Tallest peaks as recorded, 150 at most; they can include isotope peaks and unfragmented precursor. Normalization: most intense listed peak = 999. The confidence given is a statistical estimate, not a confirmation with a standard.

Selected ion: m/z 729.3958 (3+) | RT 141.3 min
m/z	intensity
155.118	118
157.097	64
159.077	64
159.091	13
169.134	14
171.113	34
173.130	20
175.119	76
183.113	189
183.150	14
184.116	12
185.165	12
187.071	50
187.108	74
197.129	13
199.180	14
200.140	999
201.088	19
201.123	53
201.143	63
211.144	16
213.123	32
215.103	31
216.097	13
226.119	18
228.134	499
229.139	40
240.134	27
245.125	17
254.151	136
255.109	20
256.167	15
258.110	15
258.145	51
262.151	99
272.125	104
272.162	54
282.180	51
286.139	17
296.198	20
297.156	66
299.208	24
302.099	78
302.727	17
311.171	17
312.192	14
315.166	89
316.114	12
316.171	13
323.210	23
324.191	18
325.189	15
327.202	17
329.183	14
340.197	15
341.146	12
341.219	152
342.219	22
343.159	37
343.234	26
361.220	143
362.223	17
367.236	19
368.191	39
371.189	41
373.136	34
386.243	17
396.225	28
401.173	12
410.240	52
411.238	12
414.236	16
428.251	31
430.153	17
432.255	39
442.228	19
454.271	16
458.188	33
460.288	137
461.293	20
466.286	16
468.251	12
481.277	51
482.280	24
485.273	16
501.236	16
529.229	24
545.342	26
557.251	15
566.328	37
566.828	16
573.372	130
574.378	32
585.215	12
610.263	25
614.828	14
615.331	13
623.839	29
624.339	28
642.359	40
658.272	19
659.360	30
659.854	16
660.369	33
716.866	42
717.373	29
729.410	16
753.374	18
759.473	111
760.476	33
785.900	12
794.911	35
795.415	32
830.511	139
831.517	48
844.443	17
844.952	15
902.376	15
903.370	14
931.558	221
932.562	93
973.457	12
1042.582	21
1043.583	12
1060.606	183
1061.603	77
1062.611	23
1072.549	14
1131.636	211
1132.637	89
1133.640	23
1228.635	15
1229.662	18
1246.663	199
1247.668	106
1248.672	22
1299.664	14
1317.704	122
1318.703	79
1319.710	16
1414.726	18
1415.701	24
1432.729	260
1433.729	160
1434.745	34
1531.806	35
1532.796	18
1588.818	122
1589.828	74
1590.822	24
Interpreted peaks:
ion	m/z
y1	175.119
y2	262.151
y3	361.220
y4	460.288
y5	573.372
y6	759.473
y7	830.511
y8	931.558
y8++	466.286
y9	1060.606
y10	1131.636
y10++	566.328
y11	1246.663
y11++	623.839
y12	1317.704
y12++	659.360
y13	1432.729
y13++	716.866
y14	1531.806
y15	1588.818
y15++	794.911
y16++	844.443
b2	228.134
b3	341.219
b4	428.251
y2-NH3	245.125
y9-H2O	1042.582
y11-H2O++	614.828
y13-H2O	1414.726
y13-NH3	1415.701
y15-H2O++	785.900
b3-H2O	323.210
b3-NH3	324.191
b4-H2O	410.240
b5-H2O	481.277
a2	200.140
internal-VG	157.097
internal-SA	159.077
internal-AV	171.113
internal-LS-CO	173.130
internal-LS-H2O	183.113
internal-DA	187.071
internal-VS	187.108
internal-AE	201.088
internal-LS	201.123
internal-VD	215.103
internal-LSA-H2O	254.151
internal-VGV	256.167
internal-ADA	258.110
internal-AK[Carboxymethyl]	258.145
internal-GVD	272.125
internal-LSA	272.162
internal-VDA	286.139
internal-DAD	302.099
internal-SAVG	315.166
internal-DAE	316.114
internal-AVGV	327.202
internal-GVDA	343.159
internal-DADA	373.136
internal-LS-H2O iso1	184.116
a2 iso1	201.143
b2 iso1	229.139
internal-SAVG iso1	316.171
y3 iso1	362.223
y4 iso1	461.293
b5-H2O iso1	482.280
y10++ iso1	566.828
y5 iso1	574.378
y11-H2O++ iso1	615.331
y11++ iso1	624.339
y13++ iso1	717.373
y6 iso1	760.476
y15++ iso1	795.415
y7 iso1	831.517
y8 iso1	932.562
y9-H2O iso1	1043.583
y9 iso1	1061.603
y9 iso2	1062.611
y10 iso1	1132.637
y10 iso2	1133.640
y11 iso1	1247.668
y11 iso2	1248.672
y12 iso1	1318.703
y12 iso2	1319.710
y13 iso1	1433.729
y13 iso2	1434.745
y15 iso1	1589.828
y15 iso2	1590.822
Sequences that fit: {"NILSAVGVDADAETAK[Carboxymethyl]LVVSR": "75%"}

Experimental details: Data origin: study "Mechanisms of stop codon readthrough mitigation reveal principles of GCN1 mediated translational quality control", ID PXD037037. The study covers Caenorhabditis elegans and Homo sapiens. Cleavage enzyme: trypsin. For these measurements the instrument was Q Exactive HF and fragmentation was done by HCD.